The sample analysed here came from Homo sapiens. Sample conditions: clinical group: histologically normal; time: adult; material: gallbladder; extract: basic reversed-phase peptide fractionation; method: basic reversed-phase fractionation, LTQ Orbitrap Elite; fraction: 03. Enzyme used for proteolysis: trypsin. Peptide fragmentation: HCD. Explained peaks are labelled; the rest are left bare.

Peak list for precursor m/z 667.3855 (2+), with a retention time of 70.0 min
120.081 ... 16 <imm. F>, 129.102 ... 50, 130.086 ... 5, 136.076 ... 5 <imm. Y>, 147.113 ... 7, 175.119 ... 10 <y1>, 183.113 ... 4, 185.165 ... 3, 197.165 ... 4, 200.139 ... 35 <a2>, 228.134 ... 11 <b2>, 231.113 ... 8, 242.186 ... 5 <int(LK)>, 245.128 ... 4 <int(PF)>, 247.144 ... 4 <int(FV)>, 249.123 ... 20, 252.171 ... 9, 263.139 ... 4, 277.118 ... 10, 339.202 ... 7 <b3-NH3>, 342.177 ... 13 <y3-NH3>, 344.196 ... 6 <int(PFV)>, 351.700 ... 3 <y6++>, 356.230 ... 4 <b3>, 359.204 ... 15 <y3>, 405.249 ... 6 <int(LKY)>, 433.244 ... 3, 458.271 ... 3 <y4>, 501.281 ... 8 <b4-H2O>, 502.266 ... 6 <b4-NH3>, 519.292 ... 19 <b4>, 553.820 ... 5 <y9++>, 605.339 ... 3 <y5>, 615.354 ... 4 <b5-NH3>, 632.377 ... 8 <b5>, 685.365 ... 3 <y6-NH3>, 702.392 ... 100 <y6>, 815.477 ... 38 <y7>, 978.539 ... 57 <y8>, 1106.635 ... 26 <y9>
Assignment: NLKYLPFVPSR (very strong)
Molecular formula: C64H100N16O15
Precursor error: +0.8 ppm
Bond coverage: 8 of 10
Protein match: Fibromodulin (FMOD, Q06828)
Organism: Homo sapiens
Measured neutral mass: 1332.756 Da
Stretches of unproven order: N1-L2, P9-S10